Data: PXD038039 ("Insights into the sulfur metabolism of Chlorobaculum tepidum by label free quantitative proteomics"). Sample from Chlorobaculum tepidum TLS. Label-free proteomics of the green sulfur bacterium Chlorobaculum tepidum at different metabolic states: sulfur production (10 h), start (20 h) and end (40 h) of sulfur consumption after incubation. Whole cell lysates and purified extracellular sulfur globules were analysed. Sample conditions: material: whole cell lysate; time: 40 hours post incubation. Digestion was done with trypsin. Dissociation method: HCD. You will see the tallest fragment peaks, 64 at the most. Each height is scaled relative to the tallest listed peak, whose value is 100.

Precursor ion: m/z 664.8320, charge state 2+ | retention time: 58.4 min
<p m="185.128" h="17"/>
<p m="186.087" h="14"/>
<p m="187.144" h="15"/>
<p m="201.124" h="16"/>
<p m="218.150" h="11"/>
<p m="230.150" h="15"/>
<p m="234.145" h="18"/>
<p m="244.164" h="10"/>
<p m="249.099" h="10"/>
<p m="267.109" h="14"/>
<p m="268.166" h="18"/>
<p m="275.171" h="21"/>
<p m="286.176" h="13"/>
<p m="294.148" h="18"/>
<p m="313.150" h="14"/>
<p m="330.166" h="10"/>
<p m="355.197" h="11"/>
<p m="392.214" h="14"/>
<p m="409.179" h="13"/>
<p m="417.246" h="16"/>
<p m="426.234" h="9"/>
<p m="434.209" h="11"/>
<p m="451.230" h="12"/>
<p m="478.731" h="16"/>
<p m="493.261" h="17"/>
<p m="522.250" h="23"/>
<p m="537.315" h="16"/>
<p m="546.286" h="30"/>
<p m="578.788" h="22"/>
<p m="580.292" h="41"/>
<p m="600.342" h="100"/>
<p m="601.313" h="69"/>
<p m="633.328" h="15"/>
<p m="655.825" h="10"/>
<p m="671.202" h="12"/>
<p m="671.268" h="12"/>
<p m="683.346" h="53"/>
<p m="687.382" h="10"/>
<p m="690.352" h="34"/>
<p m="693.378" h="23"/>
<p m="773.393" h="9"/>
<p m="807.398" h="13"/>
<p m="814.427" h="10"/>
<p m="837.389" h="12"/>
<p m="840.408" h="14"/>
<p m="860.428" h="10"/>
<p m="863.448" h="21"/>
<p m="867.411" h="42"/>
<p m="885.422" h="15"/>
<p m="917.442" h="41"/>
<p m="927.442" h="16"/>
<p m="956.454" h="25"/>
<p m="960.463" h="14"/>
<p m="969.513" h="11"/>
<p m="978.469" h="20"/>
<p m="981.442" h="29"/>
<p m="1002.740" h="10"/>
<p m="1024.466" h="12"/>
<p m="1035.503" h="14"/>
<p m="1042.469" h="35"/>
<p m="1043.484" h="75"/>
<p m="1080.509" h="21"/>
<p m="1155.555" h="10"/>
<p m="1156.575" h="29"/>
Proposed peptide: ATIDSM(ox)ISTGTSK picked at isotope +1
ID confidence: fairly confident
Mods: oxidation on M6
Matched intensity: 20%
Annotation: 234.145: y2, 392.214: y4, 493.261: y5, 580.292: y6, 693.378: y7, 840.408: y8, 927.442: y9, 1042.469: y10, 1155.555: y11, 286.176: b3, 863.448: y9-CH4SO, 978.469: y10-CH4SO, 1024.466: y10-H2O, 268.166: b3-H2O